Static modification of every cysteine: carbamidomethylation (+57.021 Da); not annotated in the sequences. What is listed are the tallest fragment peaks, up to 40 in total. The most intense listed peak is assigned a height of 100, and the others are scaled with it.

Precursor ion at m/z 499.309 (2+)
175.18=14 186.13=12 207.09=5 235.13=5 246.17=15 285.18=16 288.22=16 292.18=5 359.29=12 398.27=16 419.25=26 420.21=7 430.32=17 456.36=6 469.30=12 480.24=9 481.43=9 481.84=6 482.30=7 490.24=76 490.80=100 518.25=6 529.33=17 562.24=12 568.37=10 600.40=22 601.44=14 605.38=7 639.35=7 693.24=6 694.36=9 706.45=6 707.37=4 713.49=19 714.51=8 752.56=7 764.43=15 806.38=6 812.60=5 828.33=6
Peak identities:
precursor-18^2	490.80
y6	600.40
y7	713.49
y5	529.33
y4	430.32
b4	398.27
b3	285.18
y2	246.17
y1	175.18
y3	359.29
b2	186.13
b5	469.30
b6	568.37
y7 M+1	714.51
b8	752.56
b7	639.35
y8	812.60
Ranking:
1. ANVLAVALAR	confident
PTMs: none
Elemental formula: C44H80N14O12
Share of listed intensity explained: 53%
Backbone bonds with an ion: 8 of 9
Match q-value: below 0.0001
Order not fixed by the main ion series: A1-N2

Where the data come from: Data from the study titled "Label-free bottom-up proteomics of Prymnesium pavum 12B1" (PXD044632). Biological source: Prymnesium parvum. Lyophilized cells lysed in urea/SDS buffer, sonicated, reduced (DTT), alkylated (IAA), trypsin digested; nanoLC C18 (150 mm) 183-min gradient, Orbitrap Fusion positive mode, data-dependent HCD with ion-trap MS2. Peptides were generated by digestion with trypsin. Spectra were recorded on Orbitrap Fusion using CID fragmentation. Fragment tolerance: 0.5 m/z.